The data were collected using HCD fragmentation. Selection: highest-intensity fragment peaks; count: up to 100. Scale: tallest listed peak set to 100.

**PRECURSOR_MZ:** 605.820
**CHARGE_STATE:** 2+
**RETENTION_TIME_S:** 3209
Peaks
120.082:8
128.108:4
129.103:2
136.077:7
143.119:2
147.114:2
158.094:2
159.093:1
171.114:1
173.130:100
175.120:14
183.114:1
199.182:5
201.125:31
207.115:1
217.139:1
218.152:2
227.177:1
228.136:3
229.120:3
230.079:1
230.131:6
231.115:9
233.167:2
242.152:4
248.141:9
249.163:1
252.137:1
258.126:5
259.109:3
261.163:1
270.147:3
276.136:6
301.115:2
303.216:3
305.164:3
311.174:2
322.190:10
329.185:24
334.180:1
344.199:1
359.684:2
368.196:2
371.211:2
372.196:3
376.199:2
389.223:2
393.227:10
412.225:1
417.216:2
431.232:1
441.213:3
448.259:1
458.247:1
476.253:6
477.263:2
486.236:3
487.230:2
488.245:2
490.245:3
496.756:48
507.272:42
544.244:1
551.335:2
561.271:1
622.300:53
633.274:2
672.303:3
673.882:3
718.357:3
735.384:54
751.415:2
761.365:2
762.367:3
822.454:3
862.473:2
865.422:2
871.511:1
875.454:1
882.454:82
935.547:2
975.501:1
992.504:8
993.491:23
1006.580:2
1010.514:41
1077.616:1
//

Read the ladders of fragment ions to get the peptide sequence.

Precursor (2+) at m/z 605.820: neutral mass 1209.625 Da.

Stepping through the y ions from the C-terminus, beginning from water plus a proton (19.018):
y1 175.120: +156.102 = R
y2 322.190: +147.070 = F
y3 393.227: +71.037 = A
y4 507.272: +114.045 = N
y5 622.300: +115.028 = D
y6 735.384: +113.084 = L/I
y7 882.454: +147.070 = F
y8 1010.514: +128.060 = Q
What remains between the final y ion and the whole peptide (MH+)? 200.12 = tentatively L/I + S, or T + V, order unknown

b ions read from the N-terminal end; the starting point is a proton (1.007):
b2 201.125: +200.118 = tentatively L/I + S, or T + V, order unknown
b3 329.185: +128.060 = Q
b4 476.253: +147.068 = F

So far the sequence reads {200.118}QFLDNAFR, with masses in place of the unread parts. L stands for leucine or isoleucine, which have the same mass.

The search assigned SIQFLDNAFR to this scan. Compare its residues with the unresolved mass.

Gap 200.118 -> SI (200.116)
The whole peptide comes to 1209.614 Da, against 1209.625 measured.

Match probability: 0.99
Assigned peaks: 120.082 -> imm F, 158.094 -> y1-NH3, 173.130 -> a2, 175.120 -> y1, 183.114 -> b2-H2O, 201.125 -> b2, 229.120 -> int(LD), 230.079 -> int(DN), 233.167 -> int(FL-CO), 242.152 -> int(IQ), 248.141 -> int(QF-CO), 261.163 -> int(FL), 276.136 -> int(QF), 301.115 -> int(DNA), 305.164 -> y2-NH3, 311.174 -> b3-H2O, 322.190 -> y2, 329.185 -> b3, 359.684 -> y6-NH3++, 368.196 -> y6++, 376.199 -> y3-NH3, 389.223 -> int(IQF), 393.227 -> y3, 448.259 -> a4, 458.247 -> b4-H2O, 476.253 -> b4, 490.245 -> y4-NH3, 496.756 -> y8-H2O++, 507.272 -> y4, 622.300 -> y5, 718.357 -> y6-NH3, 735.384 -> y6, 865.422 -> y7-NH3, 882.454 -> y7, 992.504 -> y8-H2O, 993.491 -> y8-NH3, 1010.514 -> y8